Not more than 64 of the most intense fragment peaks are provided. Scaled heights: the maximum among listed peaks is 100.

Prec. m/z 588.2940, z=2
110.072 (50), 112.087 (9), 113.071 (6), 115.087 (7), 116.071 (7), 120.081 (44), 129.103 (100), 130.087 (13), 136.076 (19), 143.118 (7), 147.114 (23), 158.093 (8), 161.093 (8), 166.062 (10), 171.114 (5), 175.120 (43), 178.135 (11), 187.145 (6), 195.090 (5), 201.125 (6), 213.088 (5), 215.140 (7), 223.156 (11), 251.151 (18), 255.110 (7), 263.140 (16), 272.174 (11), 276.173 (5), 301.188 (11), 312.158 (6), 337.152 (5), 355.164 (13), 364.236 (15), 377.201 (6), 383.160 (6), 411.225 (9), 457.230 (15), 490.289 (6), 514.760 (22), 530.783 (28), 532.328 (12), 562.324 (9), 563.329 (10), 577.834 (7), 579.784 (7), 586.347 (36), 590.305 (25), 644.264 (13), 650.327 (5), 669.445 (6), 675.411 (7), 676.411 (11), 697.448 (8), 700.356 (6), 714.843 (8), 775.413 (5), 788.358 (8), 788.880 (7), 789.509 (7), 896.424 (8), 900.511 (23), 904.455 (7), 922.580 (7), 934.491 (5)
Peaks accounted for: 263.140 is y2 +PF | 532.328 is y4 +IR | 775.413 is y6 +NE | 904.455 is y7 +E | 530.783 is y8 2+ +R | 644.264 is b5 | 457.230 is b7 2+ +IR | 255.110 is b2-NH3 | 896.424 is b7-NH3 | 579.784 is p-NH3 2+ | 112.087 is imm(R-NH3) | 120.081 is imm(F)
Interpretation: DRENEIRPF
Conf.: 99%
Mods: none; Chemical formula: C50H78N16O17; Calculated monoisotopic mass: 1174.5731 Da; Intensity explained: 20%; Cleavage: one end was not made by the enzyme; Order not fixed by the main ion series: N4-E5, I6-R7, P8-F9

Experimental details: Digest: trypsin. Fragmentation technique: HCD.